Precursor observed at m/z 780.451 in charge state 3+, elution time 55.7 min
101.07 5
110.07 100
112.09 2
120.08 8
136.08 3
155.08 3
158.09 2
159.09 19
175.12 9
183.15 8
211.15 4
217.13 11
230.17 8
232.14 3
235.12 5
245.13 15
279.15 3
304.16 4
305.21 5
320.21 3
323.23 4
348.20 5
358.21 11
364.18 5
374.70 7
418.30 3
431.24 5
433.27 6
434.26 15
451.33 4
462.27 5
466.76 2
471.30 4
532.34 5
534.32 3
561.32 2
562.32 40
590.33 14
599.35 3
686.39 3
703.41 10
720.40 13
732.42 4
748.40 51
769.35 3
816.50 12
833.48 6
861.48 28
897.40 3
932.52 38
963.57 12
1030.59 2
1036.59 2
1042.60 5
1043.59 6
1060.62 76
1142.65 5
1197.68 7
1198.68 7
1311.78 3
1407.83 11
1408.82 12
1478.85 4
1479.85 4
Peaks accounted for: 175.12 y1, 462.27 y4, 590.33 y5, 703.41 y6, 816.50 y7, 963.57 y8, 1060.62 y9, 1197.68 y10, 1407.83 y12, 1478.85 y13, 434.26 b1, 562.32 b2, 748.40 b3, 861.48 b4, 932.52 b5, 1142.65 b7, 158.09 y1-NH3, 245.13 y2-NH3, 358.21 y3-NH3, 686.39 y6-NH3, 1042.60 y9-H2O, 1043.59 y9-NH3, 1030.59 b15-H2O++, 534.32 a2, 720.40 a3, 833.48 a4, 183.15 internal-PL-CO, 211.15 internal-PL, 235.12 internal-HP, 348.20 internal-PLH, 471.30 internal-PFLL, 599.35 internal-PFLLQ, 101.07 immonium Q, 110.07 immonium H, 112.09 immonium R-NH3, 120.08 immonium F, 159.09 immonium W, 305.21 cleaved tag, 1198.68 y10 iso1, 1408.82 y12 iso1, 1479.85 y13 iso1
Best match: (tmtpro)-EQWLAPLHPFLLQSISR, probability 0.99
PTMs: a TMTpro tag on the N-terminus | Intensity explained: 86% | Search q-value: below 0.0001 | Protein: RasGAP-activating-like protein 1 (Rasal1, Q9Z268) | Stretches of unproven order: P6-L7, S14-S16

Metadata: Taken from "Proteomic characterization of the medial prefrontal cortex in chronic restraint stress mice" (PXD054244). Taxonomy: Mus musculus. Conditions of this sample: material: medial prefrontal cortex. Proteins were cut into peptides with trypsin. Run on Orbitrap Fusion Lumos.